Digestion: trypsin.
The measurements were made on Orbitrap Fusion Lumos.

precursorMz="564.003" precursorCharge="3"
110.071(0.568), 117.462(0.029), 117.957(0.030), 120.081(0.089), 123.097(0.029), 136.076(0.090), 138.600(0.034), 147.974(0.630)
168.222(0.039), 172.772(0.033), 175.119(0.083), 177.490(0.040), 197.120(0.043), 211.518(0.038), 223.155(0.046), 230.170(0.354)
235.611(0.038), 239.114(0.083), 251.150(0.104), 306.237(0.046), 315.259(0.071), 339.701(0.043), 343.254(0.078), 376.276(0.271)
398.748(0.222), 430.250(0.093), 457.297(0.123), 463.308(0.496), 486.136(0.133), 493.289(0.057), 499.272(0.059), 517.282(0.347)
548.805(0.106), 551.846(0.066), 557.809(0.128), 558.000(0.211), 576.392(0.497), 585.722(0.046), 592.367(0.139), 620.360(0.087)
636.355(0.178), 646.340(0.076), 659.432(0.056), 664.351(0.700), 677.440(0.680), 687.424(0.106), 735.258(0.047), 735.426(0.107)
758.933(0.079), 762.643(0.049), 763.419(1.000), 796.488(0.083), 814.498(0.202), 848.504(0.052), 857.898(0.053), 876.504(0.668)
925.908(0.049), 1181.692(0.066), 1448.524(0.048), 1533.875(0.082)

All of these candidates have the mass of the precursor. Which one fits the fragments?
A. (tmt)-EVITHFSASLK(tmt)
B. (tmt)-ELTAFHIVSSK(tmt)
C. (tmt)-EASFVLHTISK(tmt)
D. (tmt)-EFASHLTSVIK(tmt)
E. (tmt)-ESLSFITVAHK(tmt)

It is C, (tmt)-EASFVLHTISK(tmt).

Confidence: very strong, 99%
Fragment matches:
mz,ion
110.071,imm. H
120.081,imm. F
223.155,y2-H2O++
230.170,tag ion
239.114,int HT
251.150,int LH
376.276,y1
398.748,y5-H2O++
430.250,b2
463.308,y2
499.272,b3-H2O
517.282,b3
548.805,b8-H2O++
557.809,b8++
558.000,p-H2O+++
576.392,y3
636.355,a4
646.340,b4-H2O
659.432,y4-H2O
664.351,b4
677.440,y4
735.426,a5
763.419,b5
796.488,y5-H2O
814.498,y5
848.504,a6
876.504,b6